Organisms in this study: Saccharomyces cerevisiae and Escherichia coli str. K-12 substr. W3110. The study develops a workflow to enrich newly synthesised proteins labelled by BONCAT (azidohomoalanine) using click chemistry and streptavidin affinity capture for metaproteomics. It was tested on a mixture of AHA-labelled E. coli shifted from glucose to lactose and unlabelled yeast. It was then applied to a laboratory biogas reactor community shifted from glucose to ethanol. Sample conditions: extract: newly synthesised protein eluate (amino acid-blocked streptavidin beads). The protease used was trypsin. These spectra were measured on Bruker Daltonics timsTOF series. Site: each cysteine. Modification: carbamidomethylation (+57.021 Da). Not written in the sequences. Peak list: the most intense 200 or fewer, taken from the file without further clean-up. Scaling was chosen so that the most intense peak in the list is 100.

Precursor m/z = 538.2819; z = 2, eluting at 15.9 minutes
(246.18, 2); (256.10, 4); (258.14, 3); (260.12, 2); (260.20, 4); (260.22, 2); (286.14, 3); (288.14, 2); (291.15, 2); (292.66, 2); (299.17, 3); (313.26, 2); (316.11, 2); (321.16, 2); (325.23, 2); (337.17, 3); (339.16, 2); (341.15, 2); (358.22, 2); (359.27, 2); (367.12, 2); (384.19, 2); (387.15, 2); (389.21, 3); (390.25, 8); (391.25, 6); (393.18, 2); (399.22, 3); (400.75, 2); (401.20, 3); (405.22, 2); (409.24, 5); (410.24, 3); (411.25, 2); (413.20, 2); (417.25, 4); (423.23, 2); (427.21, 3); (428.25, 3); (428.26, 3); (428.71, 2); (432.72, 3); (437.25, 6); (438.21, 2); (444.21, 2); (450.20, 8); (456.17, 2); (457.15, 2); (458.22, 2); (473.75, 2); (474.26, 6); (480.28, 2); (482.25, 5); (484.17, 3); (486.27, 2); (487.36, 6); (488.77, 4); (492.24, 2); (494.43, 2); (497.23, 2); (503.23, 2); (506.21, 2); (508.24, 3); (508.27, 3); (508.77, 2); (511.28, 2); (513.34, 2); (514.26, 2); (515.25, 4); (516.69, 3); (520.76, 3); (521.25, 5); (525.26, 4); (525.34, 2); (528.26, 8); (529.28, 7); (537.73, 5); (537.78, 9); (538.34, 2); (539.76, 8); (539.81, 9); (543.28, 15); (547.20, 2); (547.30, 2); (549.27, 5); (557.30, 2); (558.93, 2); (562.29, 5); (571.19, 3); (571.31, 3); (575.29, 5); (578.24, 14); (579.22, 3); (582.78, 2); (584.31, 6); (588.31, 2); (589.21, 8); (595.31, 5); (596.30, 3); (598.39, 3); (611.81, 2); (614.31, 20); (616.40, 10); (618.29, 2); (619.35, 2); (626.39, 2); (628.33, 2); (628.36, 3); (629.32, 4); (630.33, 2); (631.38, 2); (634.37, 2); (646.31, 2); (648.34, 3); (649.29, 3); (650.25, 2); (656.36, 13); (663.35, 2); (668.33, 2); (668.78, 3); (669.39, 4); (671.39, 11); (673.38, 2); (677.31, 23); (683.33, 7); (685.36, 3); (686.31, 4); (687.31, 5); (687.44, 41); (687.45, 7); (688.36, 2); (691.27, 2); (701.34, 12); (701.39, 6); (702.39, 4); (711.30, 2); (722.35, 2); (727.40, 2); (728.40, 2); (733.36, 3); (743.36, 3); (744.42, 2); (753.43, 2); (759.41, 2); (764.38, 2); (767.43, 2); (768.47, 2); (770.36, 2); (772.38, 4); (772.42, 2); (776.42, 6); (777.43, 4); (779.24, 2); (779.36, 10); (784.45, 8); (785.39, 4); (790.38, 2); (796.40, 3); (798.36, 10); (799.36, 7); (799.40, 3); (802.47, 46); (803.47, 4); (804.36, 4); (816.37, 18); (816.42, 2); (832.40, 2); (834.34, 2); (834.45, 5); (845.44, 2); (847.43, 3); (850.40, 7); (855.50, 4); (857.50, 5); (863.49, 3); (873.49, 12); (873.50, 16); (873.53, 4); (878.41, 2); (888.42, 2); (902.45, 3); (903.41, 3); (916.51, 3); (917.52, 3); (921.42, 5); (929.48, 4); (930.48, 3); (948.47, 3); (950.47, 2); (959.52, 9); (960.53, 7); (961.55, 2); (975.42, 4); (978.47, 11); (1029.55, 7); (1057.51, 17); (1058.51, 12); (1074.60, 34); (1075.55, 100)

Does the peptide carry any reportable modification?
No modifications to list.

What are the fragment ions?
260.20 y2 | 359.27 y3 | 487.36 y4 | 616.40 y5 | 687.44 y6 | 802.47 y7 | 873.50 y8 | 437.25 y8^2 | 589.21 b6 | 816.37 b8 | 598.39 y5-H2O | 784.45 y7-H2O | 428.25 y8-H2O^2 | 798.36 b8-H2O | 529.28 precursor-H2O^2 | 316.11 internal DAE | 387.15 internal ADAE | 444.21 internal DAEK | 799.36 b8-H2O iso1 | 803.47 y7 iso1

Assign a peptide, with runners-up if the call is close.
DSADAEKVIK
Probability: 99%

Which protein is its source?
Isocitrate dehydrogenase [NADP] (icd, P08200, Escherichia coli), residues 168 to 177.

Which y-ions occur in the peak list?
y2, y3, y4, y5, y6, y7 and y8.

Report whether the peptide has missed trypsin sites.
1; cleavage was missed after K7.